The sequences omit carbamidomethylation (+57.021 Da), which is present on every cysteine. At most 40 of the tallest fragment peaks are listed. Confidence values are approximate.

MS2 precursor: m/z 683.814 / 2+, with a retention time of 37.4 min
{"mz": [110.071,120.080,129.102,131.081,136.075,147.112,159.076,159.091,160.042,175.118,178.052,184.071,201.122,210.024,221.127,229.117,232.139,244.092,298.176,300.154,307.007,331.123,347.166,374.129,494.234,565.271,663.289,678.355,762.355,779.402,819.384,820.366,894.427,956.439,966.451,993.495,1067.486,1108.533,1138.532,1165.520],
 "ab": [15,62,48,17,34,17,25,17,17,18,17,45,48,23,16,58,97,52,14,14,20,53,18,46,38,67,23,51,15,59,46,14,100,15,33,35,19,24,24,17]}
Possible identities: {"(carb)-SAGDVDTLAFDGR": 0.90}
PTMs: carbamylation on the N-terminus
Molecular formula: C56H87N17O23
Matched intensity: 50%
Bond coverage: 9 of 12
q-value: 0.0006
Organism: Homo sapiens
Neutral mass: 1365.613 Da
Residues whose order the peaks leave open: S1-D4
Peaks accounted for: 120.08 (imm F), 175.12 (y_1), 184.07 (b_2-18), 232.14 (y_2), 244.09 (int(AGD)), 347.17 (y_3), 374.13 (b_4), 494.23 (y_4), 565.27 (y_5), 678.36 (y_6), 779.40 (y_7), 894.43 (y_8), 993.50 (y_9)

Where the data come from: In terms of species, the sample is from Homo sapiens. Sample conditions: material: urine; time: within 72 hours of birth; extract: MStern Blotting tryptic digest. The proteins underwent trypsin digestion. Spectra were recorded on Q Exactive using HCD fragmentation.